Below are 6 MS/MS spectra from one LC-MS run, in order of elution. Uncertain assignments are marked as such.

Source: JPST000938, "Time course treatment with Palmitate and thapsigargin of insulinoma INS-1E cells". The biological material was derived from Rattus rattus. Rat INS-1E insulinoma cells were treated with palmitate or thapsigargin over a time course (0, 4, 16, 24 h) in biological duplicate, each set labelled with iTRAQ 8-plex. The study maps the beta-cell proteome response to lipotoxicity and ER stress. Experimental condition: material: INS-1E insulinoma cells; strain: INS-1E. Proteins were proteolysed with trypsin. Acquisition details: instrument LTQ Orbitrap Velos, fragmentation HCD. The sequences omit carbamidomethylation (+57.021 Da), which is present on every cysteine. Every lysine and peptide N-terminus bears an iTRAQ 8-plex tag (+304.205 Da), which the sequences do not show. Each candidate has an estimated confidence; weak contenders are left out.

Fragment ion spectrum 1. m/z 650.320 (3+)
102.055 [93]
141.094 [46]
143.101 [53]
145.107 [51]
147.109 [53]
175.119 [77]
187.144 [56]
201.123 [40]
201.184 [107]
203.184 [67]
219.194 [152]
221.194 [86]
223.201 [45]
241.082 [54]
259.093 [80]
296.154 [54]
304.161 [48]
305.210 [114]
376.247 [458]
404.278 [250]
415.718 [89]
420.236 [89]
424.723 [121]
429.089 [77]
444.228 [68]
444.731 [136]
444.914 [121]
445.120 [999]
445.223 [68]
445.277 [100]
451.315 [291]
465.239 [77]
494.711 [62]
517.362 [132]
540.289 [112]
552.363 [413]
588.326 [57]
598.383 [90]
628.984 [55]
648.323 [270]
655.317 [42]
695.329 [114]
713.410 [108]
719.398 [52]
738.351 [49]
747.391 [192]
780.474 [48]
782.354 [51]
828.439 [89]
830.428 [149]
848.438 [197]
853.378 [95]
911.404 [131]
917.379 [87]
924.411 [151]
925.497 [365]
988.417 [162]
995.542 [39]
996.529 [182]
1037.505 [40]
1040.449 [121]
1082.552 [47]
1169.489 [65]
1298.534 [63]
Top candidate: DNGGVTIADM(+15.99)DHVER [0.90]
Fragment matches:
m/z 648.32: b4
m/z 848.44: b6
m/z 747.39: b5
m/z 988.42: y8
m/z 924.41: y8-CH4SO
m/z 830.43: b6-H2O
m/z 305.21: intact tag
m/z 540.29: y4
m/z 853.38: y7-CH4SO
m/z 102.06: Imm-E
m/z 420.24: b1
m/z 917.38: y7
m/z 175.12: y1
m/z 494.71: y8++
m/z 628.98: precursor-CH4SO+++
m/z 719.40: a5
m/z 738.35: y6-CH4SO
m/z 304.16: y2
m/z 655.32: y5
m/z 1037.51: y9-CH4SO

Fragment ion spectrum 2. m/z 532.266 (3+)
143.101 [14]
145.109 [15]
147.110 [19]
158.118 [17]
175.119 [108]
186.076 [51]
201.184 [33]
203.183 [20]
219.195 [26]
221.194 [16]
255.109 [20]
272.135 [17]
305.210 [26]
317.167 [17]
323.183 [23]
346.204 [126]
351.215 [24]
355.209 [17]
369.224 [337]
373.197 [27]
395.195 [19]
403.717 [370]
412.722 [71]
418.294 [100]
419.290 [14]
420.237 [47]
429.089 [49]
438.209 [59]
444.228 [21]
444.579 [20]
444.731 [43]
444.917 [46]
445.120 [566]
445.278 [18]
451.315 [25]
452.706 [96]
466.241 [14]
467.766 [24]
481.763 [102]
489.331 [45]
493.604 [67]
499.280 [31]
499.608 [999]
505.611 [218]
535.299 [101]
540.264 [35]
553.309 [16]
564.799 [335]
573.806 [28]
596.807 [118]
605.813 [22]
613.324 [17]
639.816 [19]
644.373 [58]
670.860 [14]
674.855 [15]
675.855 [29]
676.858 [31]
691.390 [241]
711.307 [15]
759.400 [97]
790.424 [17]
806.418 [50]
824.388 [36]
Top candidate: unknown

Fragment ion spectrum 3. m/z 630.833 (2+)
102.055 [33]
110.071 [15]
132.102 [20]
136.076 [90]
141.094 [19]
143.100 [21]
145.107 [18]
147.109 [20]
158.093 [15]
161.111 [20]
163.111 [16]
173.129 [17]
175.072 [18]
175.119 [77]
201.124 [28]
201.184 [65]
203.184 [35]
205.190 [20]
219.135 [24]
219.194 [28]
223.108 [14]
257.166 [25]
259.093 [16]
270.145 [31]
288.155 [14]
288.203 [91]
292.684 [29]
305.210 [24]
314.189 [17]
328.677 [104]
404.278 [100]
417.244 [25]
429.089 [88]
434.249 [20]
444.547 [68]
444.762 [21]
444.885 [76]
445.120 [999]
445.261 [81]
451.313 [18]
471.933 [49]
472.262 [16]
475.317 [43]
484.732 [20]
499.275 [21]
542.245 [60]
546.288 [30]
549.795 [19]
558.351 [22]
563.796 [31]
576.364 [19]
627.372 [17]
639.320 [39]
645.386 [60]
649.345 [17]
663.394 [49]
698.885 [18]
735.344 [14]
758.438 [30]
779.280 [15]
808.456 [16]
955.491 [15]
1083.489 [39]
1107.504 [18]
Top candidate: not identified

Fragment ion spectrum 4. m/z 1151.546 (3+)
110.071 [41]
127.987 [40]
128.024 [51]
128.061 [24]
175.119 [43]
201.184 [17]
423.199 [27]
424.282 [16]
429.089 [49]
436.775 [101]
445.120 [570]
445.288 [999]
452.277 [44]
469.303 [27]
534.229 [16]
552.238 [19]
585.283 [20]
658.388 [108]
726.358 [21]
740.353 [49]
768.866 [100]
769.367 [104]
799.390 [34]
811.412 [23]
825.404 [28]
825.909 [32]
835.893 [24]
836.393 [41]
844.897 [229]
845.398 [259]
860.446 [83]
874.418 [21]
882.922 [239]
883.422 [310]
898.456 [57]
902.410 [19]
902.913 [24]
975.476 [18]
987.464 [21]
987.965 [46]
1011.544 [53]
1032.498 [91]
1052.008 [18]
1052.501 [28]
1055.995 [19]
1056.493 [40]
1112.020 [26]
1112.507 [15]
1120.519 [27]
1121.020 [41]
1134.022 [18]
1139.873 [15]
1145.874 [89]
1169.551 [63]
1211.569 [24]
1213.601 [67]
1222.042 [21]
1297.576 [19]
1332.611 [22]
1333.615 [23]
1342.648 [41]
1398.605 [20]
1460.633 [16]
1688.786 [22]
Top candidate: no confident match

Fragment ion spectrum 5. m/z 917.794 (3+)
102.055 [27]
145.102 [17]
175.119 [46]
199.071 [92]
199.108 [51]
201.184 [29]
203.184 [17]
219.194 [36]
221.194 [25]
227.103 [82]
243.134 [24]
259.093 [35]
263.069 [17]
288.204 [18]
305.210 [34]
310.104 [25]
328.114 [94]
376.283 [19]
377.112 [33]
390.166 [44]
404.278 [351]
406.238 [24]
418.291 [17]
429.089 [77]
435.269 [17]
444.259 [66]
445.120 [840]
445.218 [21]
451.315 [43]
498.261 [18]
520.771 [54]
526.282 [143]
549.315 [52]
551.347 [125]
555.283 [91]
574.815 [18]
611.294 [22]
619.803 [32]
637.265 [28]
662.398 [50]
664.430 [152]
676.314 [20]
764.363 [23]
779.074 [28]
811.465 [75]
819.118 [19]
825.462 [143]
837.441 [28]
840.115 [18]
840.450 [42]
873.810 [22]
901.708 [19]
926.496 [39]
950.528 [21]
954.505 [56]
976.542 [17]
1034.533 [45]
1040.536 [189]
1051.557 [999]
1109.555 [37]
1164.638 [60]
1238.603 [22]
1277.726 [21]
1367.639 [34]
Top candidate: no reliable match

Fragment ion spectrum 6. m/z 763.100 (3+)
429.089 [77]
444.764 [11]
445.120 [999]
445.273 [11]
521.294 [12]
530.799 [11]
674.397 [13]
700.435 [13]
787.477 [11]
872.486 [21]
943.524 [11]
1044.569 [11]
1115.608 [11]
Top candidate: not identified